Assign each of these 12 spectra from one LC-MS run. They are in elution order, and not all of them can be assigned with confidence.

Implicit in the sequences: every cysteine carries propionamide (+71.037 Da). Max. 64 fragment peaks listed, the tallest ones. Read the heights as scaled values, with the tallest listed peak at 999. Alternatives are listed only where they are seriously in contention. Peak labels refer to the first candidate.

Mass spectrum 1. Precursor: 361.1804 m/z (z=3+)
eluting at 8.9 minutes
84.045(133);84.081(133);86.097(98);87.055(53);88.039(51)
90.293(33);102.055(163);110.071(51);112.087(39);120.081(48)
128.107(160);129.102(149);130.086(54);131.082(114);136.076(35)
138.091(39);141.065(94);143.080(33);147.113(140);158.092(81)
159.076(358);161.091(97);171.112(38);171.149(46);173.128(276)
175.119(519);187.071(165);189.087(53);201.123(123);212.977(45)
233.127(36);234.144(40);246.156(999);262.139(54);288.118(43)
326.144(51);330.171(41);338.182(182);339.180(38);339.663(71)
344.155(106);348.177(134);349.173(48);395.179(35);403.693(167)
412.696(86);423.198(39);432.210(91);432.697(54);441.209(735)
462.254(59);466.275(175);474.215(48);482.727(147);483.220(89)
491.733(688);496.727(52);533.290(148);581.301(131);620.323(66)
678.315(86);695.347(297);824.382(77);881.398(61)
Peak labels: 175.12 -> y1 | 338.18 -> y2 | 466.28 -> y3 | 581.30 -> y4 | 695.35 -> y5 | 348.18 -> y5 2+ | 824.38 -> y6 | 412.70 -> y6 2+ | 881.40 -> y7 | 441.21 -> y7 2+ | 491.73 -> y8 2+ | 201.12 -> b2 | 158.09 -> y1-NH3 | 678.32 -> y5-NH3 | 339.66 -> y5-NH3 2+ | 403.69 -> y6-H2O 2+ | 432.21 -> y7-H2O 2+ | 432.70 -> y7-NH3 2+ | 482.73 -> y8-H2O 2+ | 483.22 -> b5-H2O | 173.13 -> a2 | 131.08 -> int. TG-CO | 141.07 -> int. TG-H2O | 159.08 -> int. TG | 187.07 -> int. GE | 288.12 -> int. TGE | 84.05 -> imm. E-H2O | 84.08 -> imm. K-NH3 | 87.06 -> imm. N | 88.04 -> imm. D | 102.06 -> imm. E | 112.09 -> imm. R-NH3 | 136.08 -> imm. Y
First choice: VTGENDKYR 0.99
Mods: none
Chemical formula: C45H72N14O17
Precursor error: -0.6 ppm
Intensity explained: 66%
Bonds covered: 8 of 8
Measured neutral mass: 1080.519 Da
Order taken from the database: none
Probably co-isolated: TSALSDK, charge 2, m/z 361.19; its peaks: 147.11 -> y1 | 189.09 -> b2 | 262.14 -> y2 | 349.17 -> y3 | 462.25 -> y4 | 533.29 -> y5 | 620.32 -> y6

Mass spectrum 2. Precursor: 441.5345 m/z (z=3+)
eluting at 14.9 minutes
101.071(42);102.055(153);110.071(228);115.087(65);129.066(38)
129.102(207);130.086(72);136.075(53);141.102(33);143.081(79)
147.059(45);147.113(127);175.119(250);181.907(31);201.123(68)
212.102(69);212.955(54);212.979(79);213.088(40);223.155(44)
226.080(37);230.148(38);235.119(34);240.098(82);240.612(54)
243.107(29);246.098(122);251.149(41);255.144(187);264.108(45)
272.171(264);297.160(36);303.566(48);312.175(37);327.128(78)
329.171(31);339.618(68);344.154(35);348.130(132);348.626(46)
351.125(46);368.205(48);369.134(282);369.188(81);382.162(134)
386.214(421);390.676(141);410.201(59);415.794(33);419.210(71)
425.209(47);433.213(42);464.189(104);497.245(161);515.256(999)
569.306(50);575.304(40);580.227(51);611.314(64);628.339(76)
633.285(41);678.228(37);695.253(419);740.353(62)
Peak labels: 175.12 -> y1 | 272.17 -> y2 | 386.21 -> y3 | 515.26 -> y4 | 628.34 -> y5 | 633.29 -> y10 2+ | 369.13 -> b3 | 580.23 -> b5 | 695.25 -> b6 | 348.13 -> b6 2+ | 255.14 -> y2-NH3 | 368.21 -> y3-H2O | 369.19 -> y3-NH3 | 497.25 -> y4-H2O | 611.31 -> y5-NH3 | 351.13 -> b3-H2O | 678.23 -> b6-NH3 | 339.62 -> b6-NH3 2+ | 212.10 -> int. PN | 235.12 -> int. HP | 327.13 -> int. PND | 464.19 -> int. HPND | 102.06 -> imm. E | 110.07 -> imm. H
First choice: GCHPNDIENPR 0.99
Mods: only the fixed ones
Chemical formula: C53H83N19O19S
Precursor error: -1.3 ppm
Intensity explained: 64%
Bonds covered: 8 of 10
Measured neutral mass: 1321.582 Da
Order taken from the database: C2-H3, P4-N5

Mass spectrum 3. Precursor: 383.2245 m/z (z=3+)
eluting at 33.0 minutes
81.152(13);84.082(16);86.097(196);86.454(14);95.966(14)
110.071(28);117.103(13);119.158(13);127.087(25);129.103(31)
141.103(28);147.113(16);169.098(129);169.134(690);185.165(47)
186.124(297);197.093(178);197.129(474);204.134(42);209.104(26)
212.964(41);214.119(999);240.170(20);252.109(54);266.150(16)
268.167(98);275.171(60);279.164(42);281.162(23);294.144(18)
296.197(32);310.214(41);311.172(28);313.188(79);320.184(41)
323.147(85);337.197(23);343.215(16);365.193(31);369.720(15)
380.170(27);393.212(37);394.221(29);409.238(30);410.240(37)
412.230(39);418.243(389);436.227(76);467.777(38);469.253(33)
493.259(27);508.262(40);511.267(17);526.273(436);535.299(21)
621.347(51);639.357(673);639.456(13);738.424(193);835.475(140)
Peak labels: 147.11 -> y1 | 204.13 -> y2 | 275.17 -> y3 | 412.23 -> y4 | 469.25 -> y5 | 526.27 -> y6 | 639.36 -> y7 | 320.18 -> y7 2+ | 738.42 -> y8 | 369.72 -> y8 2+ | 835.48 -> y9 | 418.24 -> y9 2+ | 279.16 -> y9 3+ | 467.78 -> y10 2+ | 214.12 -> b2 | 313.19 -> b3 | 410.24 -> b4 | 129.10 -> y1-H2O | 394.22 -> y4-H2O | 197.09 -> b2-NH3 | 393.21 -> b4-NH3 | 186.12 -> a2 | 169.13 -> int. VP-CO | 197.13 -> int. VP | 209.10 -> int. HA | 252.11 -> int. GGH | 296.20 -> int. VPV | 310.21 -> int. PVI | 311.17 -> int. NVP | 323.15 -> int. GGHA | 365.19 -> int. IGGH | 84.08 -> imm. K-NH3 | 86.10 -> imm. L/I | 110.07 -> imm. H
First choice: VNVPVIGGHAGK 0.99
Mods: none
Chemical formula: C51H86N16O14
Precursor error: +0.6 ppm
Intensity explained: 87%
Bonds covered: 10 of 11
Measured neutral mass: 1146.652 Da
Order taken from the database: V1-N2

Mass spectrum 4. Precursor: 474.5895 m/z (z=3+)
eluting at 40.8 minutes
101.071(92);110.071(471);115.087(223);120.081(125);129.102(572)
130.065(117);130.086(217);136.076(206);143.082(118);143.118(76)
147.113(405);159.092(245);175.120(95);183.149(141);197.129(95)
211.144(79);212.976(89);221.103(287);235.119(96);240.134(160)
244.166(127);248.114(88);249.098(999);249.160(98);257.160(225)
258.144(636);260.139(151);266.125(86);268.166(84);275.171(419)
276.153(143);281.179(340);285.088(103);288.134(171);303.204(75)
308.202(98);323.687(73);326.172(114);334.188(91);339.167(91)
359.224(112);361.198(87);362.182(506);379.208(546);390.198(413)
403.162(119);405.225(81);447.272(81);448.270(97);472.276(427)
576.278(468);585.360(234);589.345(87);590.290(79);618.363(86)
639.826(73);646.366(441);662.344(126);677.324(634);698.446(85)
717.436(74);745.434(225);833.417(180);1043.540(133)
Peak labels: 147.11 -> y1 | 275.17 -> y2 | 390.20 -> y3 | 576.28 -> y4 | 677.32 -> y5 | 339.17 -> y5 2+ | 833.42 -> y7 | 379.21 -> b3 | 589.35 -> b5 | 646.37 -> b6 | 323.69 -> b6 2+ | 745.43 -> b7 | 129.10 -> y1-H2O | 130.09 -> y1-NH3 | 257.16 -> y2-H2O | 258.14 -> y2-NH3 | 361.20 -> b3-H2O | 362.18 -> b3-NH3 | 717.44 -> a7 | 183.15 -> int. PL-CO | 211.14 -> int. PL | 235.12 -> int. HP | 260.14 -> int. TW-CO | 266.13 -> int. QH | 268.17 -> int. PLG | 288.13 -> int. TW | 403.16 -> int. TWD | 405.23 -> int. HPLG | 101.07 -> imm. Q | 110.07 -> imm. H | 159.09 -> imm. W
First choice: LQHPLGVTWDQK 0.99
Mods: none
Chemical formula: C65H100N18O18
Precursor error: +0.3 ppm
Intensity explained: 60%
Bonds covered: 8 of 11
Measured neutral mass: 1420.747 Da
Order taken from the database: L1-H3, P4-L5

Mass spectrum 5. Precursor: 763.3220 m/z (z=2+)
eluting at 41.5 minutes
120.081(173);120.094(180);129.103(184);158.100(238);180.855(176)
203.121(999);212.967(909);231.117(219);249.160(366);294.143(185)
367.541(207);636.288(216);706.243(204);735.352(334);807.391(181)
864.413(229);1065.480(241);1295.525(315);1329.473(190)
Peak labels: 636.29 -> y4 | 735.35 -> y5 | 864.41 -> y6 | 1065.48 -> y9 | 1295.53 -> y11 | 231.12 -> b2 | 203.12 -> a2
First choice: MVDDGSGEVQM(ox)WR 0.90
Mods: oxidation on M11
Chemical formula: C62H96N18O23S2
Precursor error: -2.8 ppm
Intensity explained: 44%
Bonds covered: 5 of 12
Measured neutral mass: 1524.629 Da
Order taken from the database: M1-V2, G5-G7, Q10-R13

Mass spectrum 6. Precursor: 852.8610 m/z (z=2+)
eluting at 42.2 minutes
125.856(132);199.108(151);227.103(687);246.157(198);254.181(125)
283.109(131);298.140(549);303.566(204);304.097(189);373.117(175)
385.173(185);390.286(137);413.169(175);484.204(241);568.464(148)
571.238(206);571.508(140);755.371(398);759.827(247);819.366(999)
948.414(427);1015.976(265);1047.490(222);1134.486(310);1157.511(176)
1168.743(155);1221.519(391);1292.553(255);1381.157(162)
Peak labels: 246.16 -> y2 | 819.37 -> y7 | 948.41 -> y8 | 1134.49 -> y9 | 1221.52 -> y10 | 1292.55 -> y11 | 759.83 -> y13 2+ | 413.17 -> b4 | 484.20 -> b5 | 571.24 -> b6 | 755.37 -> y7-CH4SO | 385.17 -> a4 | 199.11 -> int. PE-CO | 227.10 -> int. PE | 298.14 -> int. PEA
First choice: ADPEASWEPM(ox)EAEAR 0.99
Mods: oxidation on M10
Chemical formula: C71H105N19O28S
Precursor error: -1.3 ppm
Intensity explained: 70%
Bonds covered: 7 of 14
Measured neutral mass: 1703.707 Da
Order taken from the database: A1-D2, P3-E4, P9-E13, A14-R15

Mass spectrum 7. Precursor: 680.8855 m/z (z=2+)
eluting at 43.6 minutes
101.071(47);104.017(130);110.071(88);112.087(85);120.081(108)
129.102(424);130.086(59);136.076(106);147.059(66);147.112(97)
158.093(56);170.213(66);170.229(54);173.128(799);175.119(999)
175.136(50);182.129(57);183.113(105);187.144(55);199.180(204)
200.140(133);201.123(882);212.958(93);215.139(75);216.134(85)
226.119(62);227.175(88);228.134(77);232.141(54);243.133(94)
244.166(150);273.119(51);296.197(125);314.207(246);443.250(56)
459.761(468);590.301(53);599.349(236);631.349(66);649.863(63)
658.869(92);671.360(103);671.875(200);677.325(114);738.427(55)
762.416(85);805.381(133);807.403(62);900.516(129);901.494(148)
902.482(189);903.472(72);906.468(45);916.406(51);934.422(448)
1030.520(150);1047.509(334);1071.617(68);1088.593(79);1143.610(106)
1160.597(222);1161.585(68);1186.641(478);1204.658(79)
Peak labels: 175.12 -> y1 | 599.35 -> y5 | 459.76 -> y7 2+ | 631.35 -> y10 2+ | 201.12 -> b2 | 314.21 -> b3 | 443.25 -> b4 | 762.42 -> b6 | 1071.62 -> b9 | 1186.64 -> b10 | 158.09 -> y1-NH3 | 273.12 -> y2-NH3 | 738.43 -> y6-NH3 | 901.49 -> y7-NH3 | 1143.61 -> y9-NH3 | 183.11 -> b2-H2O | 296.20 -> b3-H2O | 173.13 -> a2 | 671.88 -> precursor-H2O 2+ | 187.14 -> int. TL-CO | 215.14 -> int. TL | 243.13 -> int. LE | 112.09 -> imm. R-NH3 | 136.08 -> imm. Y
First choice: VTLEYRPVIDR 0.99
Mods: none
Chemical formula: C61H101N17O18
Precursor error: +4.0 ppm
Intensity explained: 55%
Bonds covered: 7 of 10
Measured neutral mass: 1359.756 Da
Order taken from the database: Y5-R6, P7-I9

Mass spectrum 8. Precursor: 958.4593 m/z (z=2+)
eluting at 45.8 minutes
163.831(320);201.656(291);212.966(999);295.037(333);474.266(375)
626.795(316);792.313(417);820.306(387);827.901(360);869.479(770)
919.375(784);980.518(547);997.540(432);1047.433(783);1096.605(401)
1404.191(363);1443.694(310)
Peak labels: 474.27 -> y4 | 869.48 -> y8 | 997.54 -> y9 | 1096.61 -> y10 | 820.31 -> b7 | 919.38 -> b8 | 1047.43 -> b9 | 980.52 -> y9-NH3 | 792.31 -> a7
First choice: FDAMSMHVQPQVAAQQK 0.90
Mods: none
Chemical formula: C82H130N24O25S2
Precursor error: -2.1 ppm
Intensity explained: 60%
Bonds covered: 4 of 16
Measured neutral mass: 1914.904 Da
Order taken from the database: F1-H7, P10-A13, A14-K17

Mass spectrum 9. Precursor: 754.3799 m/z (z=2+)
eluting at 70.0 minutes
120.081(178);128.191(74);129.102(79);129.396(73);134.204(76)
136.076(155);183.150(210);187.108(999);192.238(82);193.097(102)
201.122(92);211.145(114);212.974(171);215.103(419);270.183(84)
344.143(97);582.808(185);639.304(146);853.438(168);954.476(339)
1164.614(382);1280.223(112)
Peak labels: 639.30 -> y5 | 853.44 -> y7 | 954.48 -> y8 | 1164.61 -> y10 | 582.81 -> y10 2+ | 215.10 -> b2 | 344.14 -> b3 | 129.10 -> y1-H2O | 187.11 -> a2 | 183.15 -> int. PL-CO | 211.15 -> int. PL | 120.08 -> imm. F
First choice: DVEPLTTLEFSEK 0.90
Mods: none
Chemical formula: C67H106N14O25
Precursor error: -0.1 ppm
Intensity explained: 76%
Bonds covered: 5 of 12
Measured neutral mass: 1506.745 Da
Order taken from the database: D1-V2, P4-L5, T7-L8, E9-K13

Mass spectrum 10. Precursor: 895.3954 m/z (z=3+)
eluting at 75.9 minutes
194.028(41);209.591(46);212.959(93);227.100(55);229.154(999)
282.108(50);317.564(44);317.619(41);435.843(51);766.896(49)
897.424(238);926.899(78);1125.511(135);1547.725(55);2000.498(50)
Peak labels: 229.15 -> y2 | 897.42 -> b8 | 1125.51 -> b10 | 926.90 -> b16 2+
First choice: MSQSLNHVPMPSDWNQWNCEPL 0.60
Measured neutral mass: 2683.164 Da

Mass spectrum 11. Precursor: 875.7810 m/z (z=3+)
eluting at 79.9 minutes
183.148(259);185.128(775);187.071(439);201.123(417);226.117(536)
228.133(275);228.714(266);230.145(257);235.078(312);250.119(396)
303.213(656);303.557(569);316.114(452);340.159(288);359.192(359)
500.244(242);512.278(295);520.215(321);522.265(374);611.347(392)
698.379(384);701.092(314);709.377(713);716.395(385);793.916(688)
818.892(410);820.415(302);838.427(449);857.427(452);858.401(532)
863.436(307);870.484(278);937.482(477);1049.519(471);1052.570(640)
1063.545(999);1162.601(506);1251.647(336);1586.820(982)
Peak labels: 303.21 -> y2 | 716.40 -> y6 | 863.44 -> y7 | 1049.52 -> y8 | 1162.60 -> y9 | 1586.82 -> y13 | 793.92 -> y13 2+ | 1063.55 -> y18 2+ | 185.13 -> b2 | 500.24 -> b5 | 316.11 -> int. ADE | 340.16 -> int. PQN
First choice: ALADEPQNSLPDIVIWM(ox)LQGDKR 0.90
Mods: oxidation on M17
Chemical formula: C115H185N31O37S
Precursor error: -2.2 ppm
Intensity explained: 39%
Bonds covered: 8 of 22
Measured neutral mass: 2624.321 Da
Order taken from the database: A1-L2, A3-E5, P6-L10, P11-V14, L18-D21, K22-R23

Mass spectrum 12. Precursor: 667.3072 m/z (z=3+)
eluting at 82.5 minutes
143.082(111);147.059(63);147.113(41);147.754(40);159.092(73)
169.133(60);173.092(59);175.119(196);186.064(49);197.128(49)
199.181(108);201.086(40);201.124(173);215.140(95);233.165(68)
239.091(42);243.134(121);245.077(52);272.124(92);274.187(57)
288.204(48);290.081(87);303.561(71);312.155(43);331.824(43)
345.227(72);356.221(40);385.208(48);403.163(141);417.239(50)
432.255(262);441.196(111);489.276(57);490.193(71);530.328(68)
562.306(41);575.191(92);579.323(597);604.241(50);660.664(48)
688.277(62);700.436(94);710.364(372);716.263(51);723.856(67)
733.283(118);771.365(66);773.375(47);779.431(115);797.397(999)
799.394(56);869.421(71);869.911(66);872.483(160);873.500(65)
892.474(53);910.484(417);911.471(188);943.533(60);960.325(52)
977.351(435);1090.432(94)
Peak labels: 175.12 -> y1 | 274.19 -> y2 | 345.23 -> y3 | 432.26 -> y4 | 579.32 -> y5 | 710.36 -> y6 | 797.40 -> y7 | 910.48 -> y8 | 290.08 -> b2 | 403.16 -> b3 | 490.19 -> b4 | 604.24 -> b5 | 733.28 -> b6 | 977.35 -> b8 | 1090.43 -> b9 | 892.47 -> y8-H2O | 716.26 -> b6-NH3 | 960.33 -> b8-NH3 | 147.06 -> a1 | 201.12 -> int. LS | 245.08 -> int. ED
First choice: CDLSNEEDILSMFSAVR 0.99
Mods: only the fixed ones
Chemical formula: C83H134N22O31S2
Precursor error: -1.5 ppm
Intensity explained: 60%
Bonds covered: 14 of 16
Measured neutral mass: 1998.900 Da
Order taken from the database: C1-D2, E7-D8

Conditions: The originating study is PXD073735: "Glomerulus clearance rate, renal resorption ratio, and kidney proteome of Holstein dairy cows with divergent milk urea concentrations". The sample was sourced from Bos taurus. The peptides result from digestion with trypsin. MS used: Q Exactive HF.